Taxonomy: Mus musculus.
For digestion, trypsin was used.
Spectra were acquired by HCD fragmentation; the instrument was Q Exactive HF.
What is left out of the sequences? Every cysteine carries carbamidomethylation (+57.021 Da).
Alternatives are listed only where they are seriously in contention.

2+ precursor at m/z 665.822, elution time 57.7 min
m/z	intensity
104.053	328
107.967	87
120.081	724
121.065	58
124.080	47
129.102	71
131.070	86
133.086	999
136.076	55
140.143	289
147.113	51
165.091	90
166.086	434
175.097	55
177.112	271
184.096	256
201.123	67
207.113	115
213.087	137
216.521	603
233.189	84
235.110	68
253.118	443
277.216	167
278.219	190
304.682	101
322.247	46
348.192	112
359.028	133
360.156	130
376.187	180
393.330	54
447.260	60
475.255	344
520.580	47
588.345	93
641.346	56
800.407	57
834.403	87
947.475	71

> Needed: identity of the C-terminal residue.
The residue is phenylalanine (F).

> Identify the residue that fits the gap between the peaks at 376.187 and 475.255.
Subtraction gives 99.068, which matches the residue mass of valine (V) (99.068).

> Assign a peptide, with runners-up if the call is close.
K(+100.02)FVIPDFMSF 90%

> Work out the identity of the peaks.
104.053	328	M immonium
107.967	87	unassigned
120.081	724	F immonium
121.065	58	unassigned
124.080	47	unassigned
129.102	71	unassigned
131.070	86	unassigned
133.086	999	unassigned
136.076	55	unassigned
140.143	289	unassigned
147.113	51	unassigned
165.091	90	unassigned
166.086	434	y1
175.097	55	unassigned
177.112	271	unassigned
184.096	256	unassigned
201.123	67	a1
207.113	115	unassigned
213.087	137	PD internal
216.521	603	unassigned
233.189	84	unassigned
235.110	68	y2-18
253.118	443	y2
277.216	167	unassigned
278.219	190	unassigned
304.682	101	unassigned
322.247	46	unassigned
348.192	112	a2
359.028	133	unassigned
360.156	130	PDF internal
376.187	180	b2
393.330	54	unassigned
447.260	60	a3
475.255	344	b3
520.580	47	unassigned
588.345	93	b4
641.346	56	unassigned
800.407	57	unassigned
834.403	87	unassigned
947.475	71	unassigned

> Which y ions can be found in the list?
y1 and y2.

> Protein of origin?
Glutaminase kidney isoform, mitochondrial (Gls, D3Z7P3), residues 223 to 232.

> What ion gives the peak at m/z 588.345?
The peak at m/z 588.345 is assigned to b4, which represents the first 4 residues (KFVI), charge 1+.

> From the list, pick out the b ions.
b2, b3 and b4.